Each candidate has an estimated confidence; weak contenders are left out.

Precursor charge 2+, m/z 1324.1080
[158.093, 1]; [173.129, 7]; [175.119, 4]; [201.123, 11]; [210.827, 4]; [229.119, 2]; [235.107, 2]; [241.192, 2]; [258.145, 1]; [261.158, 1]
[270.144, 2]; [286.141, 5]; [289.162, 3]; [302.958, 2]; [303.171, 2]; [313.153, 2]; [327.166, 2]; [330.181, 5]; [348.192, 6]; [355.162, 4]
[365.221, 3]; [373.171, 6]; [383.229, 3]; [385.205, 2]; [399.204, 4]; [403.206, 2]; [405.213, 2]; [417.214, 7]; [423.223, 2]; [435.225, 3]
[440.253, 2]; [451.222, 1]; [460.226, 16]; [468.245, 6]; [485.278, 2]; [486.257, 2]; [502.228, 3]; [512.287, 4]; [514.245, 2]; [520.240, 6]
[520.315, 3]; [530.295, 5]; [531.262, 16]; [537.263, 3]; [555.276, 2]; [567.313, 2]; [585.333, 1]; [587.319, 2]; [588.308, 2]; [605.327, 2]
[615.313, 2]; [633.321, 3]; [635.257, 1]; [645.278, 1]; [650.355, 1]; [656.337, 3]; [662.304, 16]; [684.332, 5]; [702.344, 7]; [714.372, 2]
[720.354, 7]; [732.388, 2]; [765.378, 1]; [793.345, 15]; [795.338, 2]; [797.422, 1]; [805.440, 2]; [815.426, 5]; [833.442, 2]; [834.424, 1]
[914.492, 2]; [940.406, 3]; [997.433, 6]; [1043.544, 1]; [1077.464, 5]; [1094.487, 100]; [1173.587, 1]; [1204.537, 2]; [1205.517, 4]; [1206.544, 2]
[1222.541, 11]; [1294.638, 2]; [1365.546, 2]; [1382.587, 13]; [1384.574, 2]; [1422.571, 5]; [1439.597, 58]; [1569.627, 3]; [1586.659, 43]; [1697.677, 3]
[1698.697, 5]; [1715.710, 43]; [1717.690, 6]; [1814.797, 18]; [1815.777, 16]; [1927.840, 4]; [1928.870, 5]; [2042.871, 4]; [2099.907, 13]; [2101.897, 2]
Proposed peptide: SLFSLGDIVEFGC[Carbamidomethyl]QPGFMMAGNNR
How sure: 99%
PTMs: carbamidomethylation on C13; Elemental formula: C115H175N31O35S3; Monoisotopic mass: 2646.2029 Da; Precursor error: -0.5 ppm; Intensity explained: 79%; Source protein: Complement component receptor 1-like protein (Cr1l, A0A9J7G080); Position in protein: 253-276; Taxon: Cricetulus griseus; Residues the ladder does not order: S1-L2
Assigned peaks:
175.119 → y1
289.162 → y2
403.206 → y3
460.226 → y4
531.262 → y5
662.304 → y6
793.345 → y7
940.406 → y8
997.433 → y9
1094.487 → y10
1222.541 → y11
1382.587 → y12
1439.597 → y13
1586.659 → y14
1715.710 → y15
1814.797 → y16
1927.840 → y17
2042.871 → y18
2099.907 → y19
201.123 → b2
348.192 → b3
435.225 → b4
605.327 → b6
720.354 → b7
833.442 → b8
158.093 → y1-NH3
645.278 → y6-NH3
1077.464 → y10-NH3
1205.517 → y11-NH3
1365.546 → y12-NH3
1422.571 → y13-NH3
1569.627 → y14-NH3
1697.677 → y15-H2O
1698.697 → y15-NH3
330.181 → b3-H2O
417.214 → b4-H2O
530.295 → b5-H2O
587.319 → b6-H2O
702.344 → b7-H2O
815.426 → b8-H2O
914.492 → b9-H2O
1043.544 → b10-H2O
173.129 → a2
805.440 → a8
229.119 → internal DI
235.107 → internal FS
258.145 → internal SLG
261.158 → internal LF
286.141 → internal LGD
373.171 → internal SLGD
385.205 → internal GDIV
405.213 → internal FSLG

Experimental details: Organism of origin: Cricetulus griseus. Experimental condition: strain: CHO cells; material: cells; extract: membrane fraction. Peptides were generated by digestion with trypsin. Mass spectrometer used: Q Exactive HF. The software merged each recognised isotope cluster into one peak at charge 1.